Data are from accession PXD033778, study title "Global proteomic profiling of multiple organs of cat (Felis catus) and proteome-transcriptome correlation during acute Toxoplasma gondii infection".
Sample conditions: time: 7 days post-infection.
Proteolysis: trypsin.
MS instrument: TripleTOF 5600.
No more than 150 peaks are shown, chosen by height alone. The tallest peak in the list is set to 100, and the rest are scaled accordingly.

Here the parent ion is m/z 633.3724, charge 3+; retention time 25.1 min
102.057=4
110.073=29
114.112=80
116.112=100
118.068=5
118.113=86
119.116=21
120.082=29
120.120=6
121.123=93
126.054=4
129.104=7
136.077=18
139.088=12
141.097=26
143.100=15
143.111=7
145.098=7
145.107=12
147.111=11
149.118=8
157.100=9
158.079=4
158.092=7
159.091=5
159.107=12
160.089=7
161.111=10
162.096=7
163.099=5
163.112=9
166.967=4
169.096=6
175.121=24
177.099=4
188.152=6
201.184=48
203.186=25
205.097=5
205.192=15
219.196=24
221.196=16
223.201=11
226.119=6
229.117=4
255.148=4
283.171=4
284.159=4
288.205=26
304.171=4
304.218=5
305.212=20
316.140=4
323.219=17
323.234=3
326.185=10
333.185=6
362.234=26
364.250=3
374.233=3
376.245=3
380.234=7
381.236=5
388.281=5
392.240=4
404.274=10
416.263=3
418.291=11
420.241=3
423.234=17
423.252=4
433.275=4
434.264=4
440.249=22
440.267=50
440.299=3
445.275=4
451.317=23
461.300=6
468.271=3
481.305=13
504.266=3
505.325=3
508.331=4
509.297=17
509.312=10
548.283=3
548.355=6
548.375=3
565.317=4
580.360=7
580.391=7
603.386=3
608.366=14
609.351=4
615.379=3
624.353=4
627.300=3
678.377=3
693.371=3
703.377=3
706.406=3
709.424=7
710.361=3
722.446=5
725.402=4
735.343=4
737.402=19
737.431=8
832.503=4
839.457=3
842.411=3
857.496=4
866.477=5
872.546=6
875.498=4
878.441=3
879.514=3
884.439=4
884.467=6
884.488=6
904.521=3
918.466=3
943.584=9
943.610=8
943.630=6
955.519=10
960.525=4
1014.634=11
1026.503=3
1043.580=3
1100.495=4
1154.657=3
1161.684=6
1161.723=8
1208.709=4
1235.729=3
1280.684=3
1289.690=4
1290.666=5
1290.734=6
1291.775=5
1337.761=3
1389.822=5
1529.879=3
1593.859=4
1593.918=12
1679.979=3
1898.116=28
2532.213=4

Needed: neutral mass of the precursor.
Result 1897.095 Da; calc: (m/z − 1.00728) × 3.

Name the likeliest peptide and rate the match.
(itraq8)-GFVEFAAK(itraq8)PPAR
Probability: 99%

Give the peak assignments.
114.112 reporter, 116.112 reporter, 118.113 reporter, 119.116 reporter, 120.120 reporter, 158.092 y1-NH3+, 175.121 y1+, 305.212 tag ion, 326.185 y3-NH3+, 362.234 b1+, 423.234 y4-NH3+, 440.267 y4+, 481.305 a2+, 509.297 b2+, 608.366 b3+, 709.424 a4+, 722.446 int FAAK(itraq8), 737.402 b4+, 866.477 b5-H2O+, 872.546 y5+, 884.488 b5+, 943.610 y6+, 955.519 b6+, 1014.634 y7+, 1161.723 y8+, 1290.734 y9+, 1389.822 y10+, 1898.116 prec+

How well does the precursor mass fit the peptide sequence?
From the calculated m/z, 633.3751, an error of -4.3 ppm follows.

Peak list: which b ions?
b1, b2, b3, b4, b5 and b6.